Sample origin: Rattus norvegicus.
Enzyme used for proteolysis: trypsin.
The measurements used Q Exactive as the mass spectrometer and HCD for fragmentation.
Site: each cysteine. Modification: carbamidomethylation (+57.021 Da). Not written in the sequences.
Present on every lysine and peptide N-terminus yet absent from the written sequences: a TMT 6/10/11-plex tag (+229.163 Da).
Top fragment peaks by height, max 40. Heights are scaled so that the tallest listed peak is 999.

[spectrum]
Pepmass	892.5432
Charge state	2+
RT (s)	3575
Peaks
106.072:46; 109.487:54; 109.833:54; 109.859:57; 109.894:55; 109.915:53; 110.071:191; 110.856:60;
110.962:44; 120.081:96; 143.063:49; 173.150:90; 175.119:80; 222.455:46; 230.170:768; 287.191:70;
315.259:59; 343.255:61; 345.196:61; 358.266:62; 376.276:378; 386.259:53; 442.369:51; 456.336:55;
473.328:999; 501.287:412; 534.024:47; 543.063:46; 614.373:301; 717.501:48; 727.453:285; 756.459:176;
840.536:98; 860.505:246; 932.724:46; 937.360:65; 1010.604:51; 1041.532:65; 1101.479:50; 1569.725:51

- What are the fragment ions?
  376.28: y1; 473.33: y2; 756.46: y4; 287.19: b1; 386.26: b2; 501.29: b3; 614.37: b4; 727.45: b5; 840.54: b6; 1010.60: b8-H2O; 358.27: a2; 230.17: intact tag

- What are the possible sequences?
  GVDILLTSPWPK (99%)

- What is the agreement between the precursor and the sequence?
  The calculated m/z equals 892.5398; accordingly, the error equals +3.9 ppm.

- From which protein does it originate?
  CWF19-like protein 1 (Cwf19l1, A6JHE9), residues 148 to 159.

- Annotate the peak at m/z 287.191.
  The ion b1 gives the peak at m/z 287.191; it corresponds to the first residue (G), charge 1+.